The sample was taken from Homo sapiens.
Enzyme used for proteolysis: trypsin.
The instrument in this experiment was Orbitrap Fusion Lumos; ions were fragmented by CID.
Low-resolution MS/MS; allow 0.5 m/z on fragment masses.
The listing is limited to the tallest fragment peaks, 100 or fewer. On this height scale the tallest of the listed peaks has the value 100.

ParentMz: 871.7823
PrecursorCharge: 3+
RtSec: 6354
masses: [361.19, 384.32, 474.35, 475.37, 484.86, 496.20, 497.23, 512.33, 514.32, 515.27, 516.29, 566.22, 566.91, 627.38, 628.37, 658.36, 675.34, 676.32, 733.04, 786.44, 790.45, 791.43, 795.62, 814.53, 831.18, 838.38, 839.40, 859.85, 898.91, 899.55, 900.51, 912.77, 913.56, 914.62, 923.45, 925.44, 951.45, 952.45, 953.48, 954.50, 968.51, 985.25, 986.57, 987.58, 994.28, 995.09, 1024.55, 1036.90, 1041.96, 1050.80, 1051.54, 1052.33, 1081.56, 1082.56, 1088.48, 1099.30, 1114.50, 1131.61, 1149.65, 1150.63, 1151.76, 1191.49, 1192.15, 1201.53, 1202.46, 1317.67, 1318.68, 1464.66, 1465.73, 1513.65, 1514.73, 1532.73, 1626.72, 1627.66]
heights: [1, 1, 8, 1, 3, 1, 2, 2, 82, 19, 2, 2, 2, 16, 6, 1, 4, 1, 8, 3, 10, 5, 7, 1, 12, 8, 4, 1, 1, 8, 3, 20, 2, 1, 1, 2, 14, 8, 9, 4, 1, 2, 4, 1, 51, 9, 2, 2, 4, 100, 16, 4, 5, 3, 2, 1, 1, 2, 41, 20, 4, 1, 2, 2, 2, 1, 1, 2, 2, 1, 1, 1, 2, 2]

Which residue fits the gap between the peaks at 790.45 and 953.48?
Observed 163.03, residue mass 163.06, matched to tyrosine (Y).

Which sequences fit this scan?
[+229.1629]-MIPSQISYPASQGAYYIPGQGR
P(correct): 0.99
Alternatives: none

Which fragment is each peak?
474.35 = b2, 475.37 = b2 isotope, 497.23 = y5-NH3, 514.32 = y5, 515.27 = y5 isotope, 627.38 = y6, 628.37 = y6 isotope, 675.34 = y13-H2O++, 733.04 = y14++, 786.44 = b5, 790.45 = y7, 791.43 = y7 isotope, 795.62 = b13++, 831.18 = b14++, 899.55 = b6, 900.51 = b6 isotope, 912.77 = b15++, 953.48 = y8, 954.50 = y8 isotope, 986.57 = b7, 987.58 = b7 isotope, 994.28 = b16++, 1050.80 = b17++, 1081.56 = y10, 1082.56 = y10 isotope, 1149.65 = b8, 1150.63 = b8 isotope, 1464.66 = y14, 1465.73 = y14 isotope